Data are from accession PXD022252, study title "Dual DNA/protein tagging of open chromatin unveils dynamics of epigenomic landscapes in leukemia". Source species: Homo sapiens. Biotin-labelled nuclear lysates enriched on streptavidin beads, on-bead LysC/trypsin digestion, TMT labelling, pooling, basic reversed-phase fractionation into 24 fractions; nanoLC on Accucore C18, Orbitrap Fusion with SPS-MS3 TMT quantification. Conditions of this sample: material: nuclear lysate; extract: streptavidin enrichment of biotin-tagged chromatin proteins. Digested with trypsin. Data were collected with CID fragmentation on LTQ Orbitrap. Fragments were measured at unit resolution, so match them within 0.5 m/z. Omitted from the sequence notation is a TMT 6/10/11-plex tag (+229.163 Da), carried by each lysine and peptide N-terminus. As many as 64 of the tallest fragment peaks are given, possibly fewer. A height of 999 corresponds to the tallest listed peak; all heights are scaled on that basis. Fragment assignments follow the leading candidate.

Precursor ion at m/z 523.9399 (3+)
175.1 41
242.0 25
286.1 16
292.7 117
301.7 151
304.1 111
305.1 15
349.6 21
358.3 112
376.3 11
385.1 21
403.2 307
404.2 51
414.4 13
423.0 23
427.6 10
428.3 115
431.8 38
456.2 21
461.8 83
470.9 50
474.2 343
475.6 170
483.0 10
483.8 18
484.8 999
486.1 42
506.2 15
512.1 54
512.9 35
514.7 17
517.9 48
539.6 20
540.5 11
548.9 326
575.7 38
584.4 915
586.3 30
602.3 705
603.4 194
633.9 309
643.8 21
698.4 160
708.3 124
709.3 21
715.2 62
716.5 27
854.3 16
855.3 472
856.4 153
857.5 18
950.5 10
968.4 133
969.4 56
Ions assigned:
* 175.1 = y1 +R
* 304.1 = y2 +E
* 403.2 = y3 +V
* 474.2 = y4 +A
* 602.3 = y5 +Q
* 301.7 = y5++
* 715.2 = y6 +I
* 358.3 = y6++
* 431.8 = y7++ +F
* 506.2 = b2 +EF
* 708.3 = b4 +SD
* 855.3 = b5 +F
* 428.3 = b5++
* 968.4 = b6 +I
* 484.8 = b6++
* 548.9 = b7++ +Q
* 584.4 = b8++ +A
* 633.9 = b9++ +V
* 698.4 = b10++ +E
* 385.1 = y3-H2O
* 456.2 = y4-H2O
* 292.7 = y5-H2O++
* 475.6 = b6-H2O++
* 539.6 = b7-H2O++
* 517.9 = precursor-H2O+++
* 404.2 = y3 isotope
* 603.4 = y5 isotope
* 709.3 = b4 isotope
* 856.4 = b5 isotope
* 969.4 = b6 isotope
Leading candidate: EFSDFIQAVER - very high
Modifications: only the fixed ones; Monoisotopic mass: 1568.8038 Da; Error: -3.7 ppm; Matched intensity: 91%; Protein's organism: Homo sapiens; Observed mass: 1568.798 Da; Residues whose order the peaks leave open: E1-F2, S3-D4